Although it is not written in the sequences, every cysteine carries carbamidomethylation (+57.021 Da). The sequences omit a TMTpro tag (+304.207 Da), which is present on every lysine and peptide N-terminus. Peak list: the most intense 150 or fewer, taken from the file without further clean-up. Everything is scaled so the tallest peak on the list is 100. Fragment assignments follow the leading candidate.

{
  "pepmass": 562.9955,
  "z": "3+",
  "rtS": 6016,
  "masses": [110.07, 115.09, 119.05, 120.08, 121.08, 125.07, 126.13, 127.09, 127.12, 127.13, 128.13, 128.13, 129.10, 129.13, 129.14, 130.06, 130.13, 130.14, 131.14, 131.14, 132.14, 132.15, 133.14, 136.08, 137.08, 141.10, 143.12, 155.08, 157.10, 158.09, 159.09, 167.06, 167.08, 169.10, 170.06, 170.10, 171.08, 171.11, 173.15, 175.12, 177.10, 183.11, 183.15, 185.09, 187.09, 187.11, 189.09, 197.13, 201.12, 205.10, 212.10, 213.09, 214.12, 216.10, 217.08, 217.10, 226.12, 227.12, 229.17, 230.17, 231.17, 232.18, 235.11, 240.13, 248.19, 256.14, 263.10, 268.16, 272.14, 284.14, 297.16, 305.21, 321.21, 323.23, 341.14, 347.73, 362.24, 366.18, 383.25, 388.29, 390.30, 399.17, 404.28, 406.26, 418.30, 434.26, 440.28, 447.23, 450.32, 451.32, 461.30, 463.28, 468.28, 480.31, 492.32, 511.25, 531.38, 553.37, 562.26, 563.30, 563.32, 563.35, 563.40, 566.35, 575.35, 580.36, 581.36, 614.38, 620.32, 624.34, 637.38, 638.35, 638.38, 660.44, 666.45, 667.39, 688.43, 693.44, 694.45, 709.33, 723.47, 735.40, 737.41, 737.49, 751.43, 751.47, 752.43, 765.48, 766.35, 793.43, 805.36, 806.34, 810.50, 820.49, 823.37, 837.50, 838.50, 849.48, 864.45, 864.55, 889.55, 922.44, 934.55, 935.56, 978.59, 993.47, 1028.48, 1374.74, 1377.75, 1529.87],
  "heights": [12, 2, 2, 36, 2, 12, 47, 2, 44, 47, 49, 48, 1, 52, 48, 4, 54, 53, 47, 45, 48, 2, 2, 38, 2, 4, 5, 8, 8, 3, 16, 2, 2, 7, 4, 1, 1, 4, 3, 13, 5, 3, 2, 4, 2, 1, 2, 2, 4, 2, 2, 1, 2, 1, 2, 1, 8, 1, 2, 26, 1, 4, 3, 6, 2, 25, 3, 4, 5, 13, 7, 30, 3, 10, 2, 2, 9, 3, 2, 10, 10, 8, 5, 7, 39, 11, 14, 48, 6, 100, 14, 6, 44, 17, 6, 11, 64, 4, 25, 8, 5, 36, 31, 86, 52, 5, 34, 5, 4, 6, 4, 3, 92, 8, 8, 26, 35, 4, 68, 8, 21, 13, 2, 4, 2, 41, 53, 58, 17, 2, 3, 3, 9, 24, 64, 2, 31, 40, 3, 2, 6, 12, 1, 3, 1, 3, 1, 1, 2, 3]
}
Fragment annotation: 451.32 (y1 +K) | 566.35 (y2 +D) | 752.43 (y3 +W) | 849.48 (y4 +P) | 468.28 (b1 +Y) | 581.36 (b2 +L) | 638.38 (b3 +G) | 751.47 (b4 +L) | 838.50 (b5 +S) | 935.56 (b6 +P) | 735.40 (y3-17) | 820.49 (b5-18) | 440.28 (a1) | 553.37 (a2) | 723.47 (a4) | 810.50 (a5) | 399.17 (internal PWD) | 136.08 (immonium Y) | 159.09 (immonium W) | 305.21 (intact tag) | 126.13 (reporter) | 127.12 (reporter) | 127.13 (reporter) | 128.13 (reporter) | 128.13 (reporter) | 129.13 (reporter) | 129.14 (reporter) | 130.13 (reporter) | 130.14 (reporter) | 131.14 (reporter) | 131.14 (reporter) | 132.14 (reporter) | 132.15 (reporter) | 133.14 (reporter) | 137.08 (immonium Y iso1)
Leading candidate: YLGLSPWDK (99%)
Mods: only the fixed ones | Elemental formula: C68[13C]14H125N13[15N]4O20 | Calculated monoisotopic mass: 1685.9638 Da | Precursor mass error: +0.5 ppm | Intensity explained: 54% | Backbone bonds with an ion: 8 of 8 | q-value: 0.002 | Organism: Mus musculus | Observed mass: 1685.965 Da | Order not fixed by the main ion series: none

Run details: The sample under study is from Mus musculus. Conditions of this sample: material: chondrocytes; extract: total protein (unenriched); fraction: 07. The sample was digested using trypsin. The instrument in this experiment was Orbitrap Fusion Lumos.